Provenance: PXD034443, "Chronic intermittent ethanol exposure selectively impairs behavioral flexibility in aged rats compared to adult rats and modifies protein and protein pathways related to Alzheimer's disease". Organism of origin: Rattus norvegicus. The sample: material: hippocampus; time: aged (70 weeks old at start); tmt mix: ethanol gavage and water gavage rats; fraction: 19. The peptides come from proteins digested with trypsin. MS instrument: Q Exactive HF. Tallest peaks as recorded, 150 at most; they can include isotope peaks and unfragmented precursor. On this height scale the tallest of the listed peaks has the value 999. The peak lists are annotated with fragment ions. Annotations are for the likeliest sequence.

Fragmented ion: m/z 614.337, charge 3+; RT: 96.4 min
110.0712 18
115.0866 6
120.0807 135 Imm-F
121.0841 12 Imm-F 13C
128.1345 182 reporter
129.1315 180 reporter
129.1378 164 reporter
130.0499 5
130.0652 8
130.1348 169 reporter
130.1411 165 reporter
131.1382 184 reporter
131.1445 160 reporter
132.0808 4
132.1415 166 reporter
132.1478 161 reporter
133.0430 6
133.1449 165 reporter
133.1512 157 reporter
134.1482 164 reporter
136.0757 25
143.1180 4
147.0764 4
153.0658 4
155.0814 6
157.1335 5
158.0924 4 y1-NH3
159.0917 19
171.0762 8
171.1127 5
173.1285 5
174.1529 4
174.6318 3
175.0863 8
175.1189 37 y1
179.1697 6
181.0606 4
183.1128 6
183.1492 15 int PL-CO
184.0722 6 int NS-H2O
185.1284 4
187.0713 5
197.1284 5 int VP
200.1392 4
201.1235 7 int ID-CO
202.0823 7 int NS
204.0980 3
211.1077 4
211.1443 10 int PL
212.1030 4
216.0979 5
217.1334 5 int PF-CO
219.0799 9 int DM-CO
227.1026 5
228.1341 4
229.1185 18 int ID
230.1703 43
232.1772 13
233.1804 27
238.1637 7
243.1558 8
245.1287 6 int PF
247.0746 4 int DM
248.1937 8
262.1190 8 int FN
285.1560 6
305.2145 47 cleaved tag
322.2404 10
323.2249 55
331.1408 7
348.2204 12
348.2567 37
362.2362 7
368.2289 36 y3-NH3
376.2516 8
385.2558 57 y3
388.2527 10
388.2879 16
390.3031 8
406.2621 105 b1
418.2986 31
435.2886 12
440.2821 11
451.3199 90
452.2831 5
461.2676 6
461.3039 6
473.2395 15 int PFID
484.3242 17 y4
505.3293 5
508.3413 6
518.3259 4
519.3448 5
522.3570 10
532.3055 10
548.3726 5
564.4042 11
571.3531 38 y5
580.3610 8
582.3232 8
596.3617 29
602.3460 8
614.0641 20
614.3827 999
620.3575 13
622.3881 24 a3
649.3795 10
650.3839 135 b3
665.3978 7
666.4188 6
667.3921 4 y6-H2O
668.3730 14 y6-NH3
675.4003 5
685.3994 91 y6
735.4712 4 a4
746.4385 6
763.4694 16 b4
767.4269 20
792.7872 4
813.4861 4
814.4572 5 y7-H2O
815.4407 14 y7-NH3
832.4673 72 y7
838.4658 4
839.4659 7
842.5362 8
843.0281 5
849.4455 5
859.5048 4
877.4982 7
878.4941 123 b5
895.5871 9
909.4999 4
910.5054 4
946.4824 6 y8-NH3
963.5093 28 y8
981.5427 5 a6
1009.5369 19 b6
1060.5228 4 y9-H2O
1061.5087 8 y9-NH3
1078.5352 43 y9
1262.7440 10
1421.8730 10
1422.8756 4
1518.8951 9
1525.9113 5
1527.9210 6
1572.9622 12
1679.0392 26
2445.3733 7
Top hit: [+304.2071]-TPFIDMFNSVPLR
Match confidence: very strong, 99%
Modifications: a TMTpro tag on the N-terminus
Chemical formula: C79[13C]7H134N18[15N]2O22S
Share of listed intensity explained: 62%
Bonds covered: 10 of 12
Protein match: Non-lysosomal glucosylceramidase (Gba2, Q5M868)
Residues: 126-138